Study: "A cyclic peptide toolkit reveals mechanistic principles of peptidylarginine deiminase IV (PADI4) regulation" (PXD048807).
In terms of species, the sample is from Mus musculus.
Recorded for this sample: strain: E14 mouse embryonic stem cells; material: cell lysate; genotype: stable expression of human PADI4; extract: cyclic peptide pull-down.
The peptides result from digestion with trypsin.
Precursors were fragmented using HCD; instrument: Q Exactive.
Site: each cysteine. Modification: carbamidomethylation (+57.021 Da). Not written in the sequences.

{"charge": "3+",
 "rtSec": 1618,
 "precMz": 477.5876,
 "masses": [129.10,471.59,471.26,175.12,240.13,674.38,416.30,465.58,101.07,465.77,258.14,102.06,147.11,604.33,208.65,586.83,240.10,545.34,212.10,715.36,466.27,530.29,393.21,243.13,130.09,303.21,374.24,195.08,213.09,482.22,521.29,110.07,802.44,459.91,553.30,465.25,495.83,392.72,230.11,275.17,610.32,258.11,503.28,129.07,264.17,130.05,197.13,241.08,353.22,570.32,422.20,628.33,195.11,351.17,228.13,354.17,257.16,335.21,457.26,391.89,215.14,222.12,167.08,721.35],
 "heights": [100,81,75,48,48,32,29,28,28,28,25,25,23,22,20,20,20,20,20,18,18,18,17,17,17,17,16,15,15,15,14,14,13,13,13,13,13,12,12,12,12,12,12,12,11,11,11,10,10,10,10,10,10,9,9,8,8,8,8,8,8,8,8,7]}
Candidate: EKLEAQQTEVQK, almost certain
Molecular formula: C60H103N17O23 | Precursor mass error: -0.2 ppm | Explained intensity: 37% | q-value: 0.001 | Protein: LEK1 (Cenpf, Q155P7) | Protein's organism: Mus musculus | Neutral mass: 1429.741 Da | Order not shown by the fragments: E1-K2, L3-Q7
Fragment assignments: 101.07 -> Q immonium; 102.06 -> a1; 129.10 -> y1-H2O; 130.09 -> y1-NH3; 147.11 -> y1; 240.13 -> b2-H2O; 257.16 -> y2-H2O; 258.14 -> b2; 275.17 -> y2; 353.22 -> b3-H2O; 374.24 -> y3; 471.59 -> prec-H2O 3+; 503.28 -> y4; 553.30 -> b5-H2O; 604.33 -> y5; 715.36 -> y6-NH3